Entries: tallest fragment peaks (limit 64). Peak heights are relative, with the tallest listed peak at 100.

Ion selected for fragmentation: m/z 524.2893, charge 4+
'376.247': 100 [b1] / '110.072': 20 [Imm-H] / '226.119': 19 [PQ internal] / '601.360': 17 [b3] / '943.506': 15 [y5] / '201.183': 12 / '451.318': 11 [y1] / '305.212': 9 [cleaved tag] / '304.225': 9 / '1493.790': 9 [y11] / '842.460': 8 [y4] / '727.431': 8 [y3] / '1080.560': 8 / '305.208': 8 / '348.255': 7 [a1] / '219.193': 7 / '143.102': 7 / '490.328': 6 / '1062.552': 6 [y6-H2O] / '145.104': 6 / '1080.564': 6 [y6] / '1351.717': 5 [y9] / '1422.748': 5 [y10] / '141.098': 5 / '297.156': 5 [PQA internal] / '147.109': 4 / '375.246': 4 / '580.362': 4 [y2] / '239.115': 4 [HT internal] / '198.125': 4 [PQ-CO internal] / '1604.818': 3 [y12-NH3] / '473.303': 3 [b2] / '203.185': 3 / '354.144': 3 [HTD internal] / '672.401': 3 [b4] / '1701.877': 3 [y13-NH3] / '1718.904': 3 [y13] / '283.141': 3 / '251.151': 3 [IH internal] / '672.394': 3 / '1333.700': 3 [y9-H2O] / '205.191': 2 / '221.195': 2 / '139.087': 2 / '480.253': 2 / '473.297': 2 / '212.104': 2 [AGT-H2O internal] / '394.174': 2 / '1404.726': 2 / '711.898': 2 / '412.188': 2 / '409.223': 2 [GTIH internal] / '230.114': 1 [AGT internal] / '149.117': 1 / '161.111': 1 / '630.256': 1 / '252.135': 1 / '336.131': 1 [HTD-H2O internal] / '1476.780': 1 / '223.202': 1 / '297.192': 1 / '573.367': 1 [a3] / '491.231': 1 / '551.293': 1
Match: [+304.2054]-APQAAGTIHTDFEK[+304.2054] 0.99
Modified residues: an iTRAQ 8-plex tag on the N-terminus and an iTRAQ 8-plex tag on K14
Calculated monoisotopic mass: 2093.1367 Da
Error: -4.1 ppm
Share of listed intensity explained: 72%
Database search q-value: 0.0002
Source protein: Obg-like ATPase 1 (Ahy_B04g069871, A0A444ZDX5)
Residues: 326-339
Observed mass: 2093.128 Da
Residues whose order the peaks leave open: G6-I8

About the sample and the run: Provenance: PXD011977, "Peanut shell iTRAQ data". The sample was taken from Arachis hypogaea. Sample conditions: run type: fraction series; material: shell; extract: high-pH reversed-phase peptide fraction; itraq channels: mixed treatment conditions. The digestion used trypsin. Spectrometer: TripleTOF 5600.